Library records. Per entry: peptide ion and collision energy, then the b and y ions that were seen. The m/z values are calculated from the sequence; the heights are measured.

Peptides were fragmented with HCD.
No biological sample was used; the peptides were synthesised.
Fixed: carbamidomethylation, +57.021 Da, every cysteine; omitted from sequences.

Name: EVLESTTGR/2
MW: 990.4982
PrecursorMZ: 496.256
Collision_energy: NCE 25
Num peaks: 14
175.119 5 y1
229.118 44 b2
232.140 7 y2
325.659 3 y6^2
333.188 10 y3
342.202 9 b3
382.201 32 y7^2
431.735 4 y8^2
434.236 25 y4
471.245 8 b4
521.268 100 y5
558.277 4 b5
650.310 74 y6
763.394 77 y7

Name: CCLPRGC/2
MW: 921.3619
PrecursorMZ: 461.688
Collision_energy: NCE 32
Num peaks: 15
179.048 12 y1
236.070 1 y2
245.116 4 y4^2
301.658 1 y5^2
321.069 22 b2
344.157 1 b5^2
372.668 2 b6^2
381.673 1 y6^2
392.171 5 y3
434.153 4 b3
489.224 100 y4
602.308 61 y5
687.307 1 b5
744.328 1 b6
762.339 25 y6

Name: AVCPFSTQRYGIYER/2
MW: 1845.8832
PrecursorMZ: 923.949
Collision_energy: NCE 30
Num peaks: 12
171.113 12 b2
175.119 100 y1
304.162 7 y2
331.143 38 b3
467.225 5 y3
637.330 24 y5
758.881 40 y12^2
800.394 22 y6
838.896 21 y13^2
1047.504 7 b9
1380.673 4 b12
1672.779 30 b14

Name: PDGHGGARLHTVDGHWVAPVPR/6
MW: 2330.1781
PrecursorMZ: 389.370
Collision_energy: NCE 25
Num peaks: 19
136.589 3 y2^2
175.119 26 y1
234.650 2 y4^2
272.172 100 y2
333.502 2 b10^3
367.185 3 b11^3
371.240 2 y3
378.533 1 y10^3
400.207 1 b12^3
468.293 7 y4
499.749 4 b10^2
503.243 72 b15^3
550.273 3 b11^2
565.270 18 b16^3
598.292 4 b17^3
621.971 2 b18^3
657.321 2 b13^2
685.832 14 b14^2
754.361 13 b15^2